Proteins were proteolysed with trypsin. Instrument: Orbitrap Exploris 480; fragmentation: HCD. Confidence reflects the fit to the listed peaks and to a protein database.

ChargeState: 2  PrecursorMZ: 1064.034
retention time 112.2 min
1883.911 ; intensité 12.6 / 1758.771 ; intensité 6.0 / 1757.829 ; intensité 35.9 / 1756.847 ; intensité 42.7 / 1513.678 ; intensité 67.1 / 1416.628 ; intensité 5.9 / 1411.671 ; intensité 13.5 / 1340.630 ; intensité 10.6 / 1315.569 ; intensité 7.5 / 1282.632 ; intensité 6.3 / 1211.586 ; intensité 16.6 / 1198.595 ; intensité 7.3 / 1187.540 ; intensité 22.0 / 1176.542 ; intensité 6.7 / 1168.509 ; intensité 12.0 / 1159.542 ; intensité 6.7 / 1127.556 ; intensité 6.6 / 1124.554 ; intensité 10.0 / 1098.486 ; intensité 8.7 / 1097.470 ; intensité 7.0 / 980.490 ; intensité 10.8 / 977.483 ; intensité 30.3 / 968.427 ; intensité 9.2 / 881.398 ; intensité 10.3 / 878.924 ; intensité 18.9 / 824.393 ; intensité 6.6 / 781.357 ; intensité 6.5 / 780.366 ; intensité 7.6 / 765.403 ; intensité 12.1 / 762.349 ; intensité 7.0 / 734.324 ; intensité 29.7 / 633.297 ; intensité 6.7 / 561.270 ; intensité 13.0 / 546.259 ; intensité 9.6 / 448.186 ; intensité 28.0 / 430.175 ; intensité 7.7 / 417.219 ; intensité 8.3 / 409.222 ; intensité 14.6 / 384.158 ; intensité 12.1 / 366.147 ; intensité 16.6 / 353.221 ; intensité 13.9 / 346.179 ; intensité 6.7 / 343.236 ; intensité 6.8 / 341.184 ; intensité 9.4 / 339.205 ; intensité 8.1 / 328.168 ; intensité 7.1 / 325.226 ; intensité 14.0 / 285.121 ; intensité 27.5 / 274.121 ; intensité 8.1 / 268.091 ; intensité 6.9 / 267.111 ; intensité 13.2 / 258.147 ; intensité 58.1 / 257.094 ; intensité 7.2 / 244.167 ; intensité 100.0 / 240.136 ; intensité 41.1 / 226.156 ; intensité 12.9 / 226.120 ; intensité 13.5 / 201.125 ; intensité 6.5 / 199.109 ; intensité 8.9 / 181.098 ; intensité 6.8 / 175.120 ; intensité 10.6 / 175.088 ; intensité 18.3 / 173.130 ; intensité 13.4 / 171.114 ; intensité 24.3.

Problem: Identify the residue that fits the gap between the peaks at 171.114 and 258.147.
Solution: Peak-to-peak difference 87.033; matches serine (S), residue mass 87.032.

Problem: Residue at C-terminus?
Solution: K, that is, lysine.

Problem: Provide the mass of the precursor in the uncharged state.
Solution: It is 2126.053 Da, since (m/z − 1.00728) × 2 gives that value.

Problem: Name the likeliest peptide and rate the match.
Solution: GLSIPTFAESFPDKFMDPK
Chance of being right: 99%
Other possibilities: none

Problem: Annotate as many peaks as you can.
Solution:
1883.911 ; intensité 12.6 b17 / 1758.771 ; intensité 6.0 unassigned / 1757.829 ; intensité 35.9 unassigned / 1756.847 ; intensité 42.7 y15 / 1513.678 ; intensité 67.1 unassigned / 1416.628 ; intensité 5.9 unassigned / 1411.671 ; intensité 13.5 y12 / 1340.630 ; intensité 10.6 y11 / 1315.569 ; intensité 7.5 unassigned / 1282.632 ; intensité 6.3 unassigned / 1211.586 ; intensité 16.6 y10 / 1198.595 ; intensité 7.3 unassigned / 1187.540 ; intensité 22.0 unassigned / 1176.542 ; intensité 6.7 unassigned / 1168.509 ; intensité 12.0 unassigned / 1159.542 ; intensité 6.7 unassigned / 1127.556 ; intensité 6.6 unassigned / 1124.554 ; intensité 10.0 y9 / 1098.486 ; intensité 8.7 unassigned / 1097.470 ; intensité 7.0 unassigned / 980.490 ; intensité 10.8 unassigned / 977.483 ; intensité 30.3 y8 / 968.427 ; intensité 9.2 unassigned / 881.398 ; intensité 10.3 unassigned / 878.924 ; intensité 18.9 y15++ / 824.393 ; intensité 6.6 unassigned / 781.357 ; intensité 6.5 unassigned / 780.366 ; intensité 7.6 unassigned / 765.403 ; intensité 12.1 y6 / 762.349 ; intensité 7.0 unassigned / 734.324 ; intensité 29.7 int(PDKFMD) / 633.297 ; intensité 6.7 int(PTFAES) / 561.270 ; intensité 13.0 unassigned / 546.259 ; intensité 9.6 int(PTFAE) / 448.186 ; intensité 28.0 unassigned / 430.175 ; intensité 7.7 unassigned / 417.219 ; intensité 8.3 int(PTFA) / 409.222 ; intensité 14.6 unassigned / 384.158 ; intensité 12.1 unassigned / 366.147 ; intensité 16.6 unassigned / 353.221 ; intensité 13.9 b4-H2O / 346.179 ; intensité 6.7 int(PTF) / 343.236 ; intensité 6.8 unassigned / 341.184 ; intensité 9.4 y3-H2O / 339.205 ; intensité 8.1 unassigned / 328.168 ; intensité 7.1 int(PTF-H2O) / 325.226 ; intensité 14.0 unassigned / 285.121 ; intensité 27.5 unassigned / 274.121 ; intensité 8.1 unassigned / 268.091 ; intensité 6.9 unassigned / 267.111 ; intensité 13.2 unassigned / 258.147 ; intensité 58.1 b3 / 257.094 ; intensité 7.2 unassigned / 244.167 ; intensité 100.0 y2 / 240.136 ; intensité 41.1 b3-H2O / 226.156 ; intensité 12.9 y2-H2O / 226.120 ; intensité 13.5 unassigned / 201.125 ; intensité 6.5 int(LS) / 199.109 ; intensité 8.9 int(PT) / 181.098 ; intensité 6.8 int(PT-H2O) / 175.120 ; intensité 10.6 unassigned / 175.088 ; intensité 18.3 unassigned / 173.130 ; intensité 13.4 int(LS-CO) / 171.114 ; intensité 24.3 b2.

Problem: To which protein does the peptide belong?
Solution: Phenoloxidase subunit 1 (Q27451), residues 141 to 159; the same sequence is also encoded elsewhere (other genes: 2).

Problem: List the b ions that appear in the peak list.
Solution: b2, b3 and b17.

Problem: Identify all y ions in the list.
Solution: y2, y6, y8, y9, y10, y11, y12 and y15.

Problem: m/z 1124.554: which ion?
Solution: m/z: 1124.554 | Ion: y9 | Description: the last 9 residues (FPDKFMDPK), charge 1+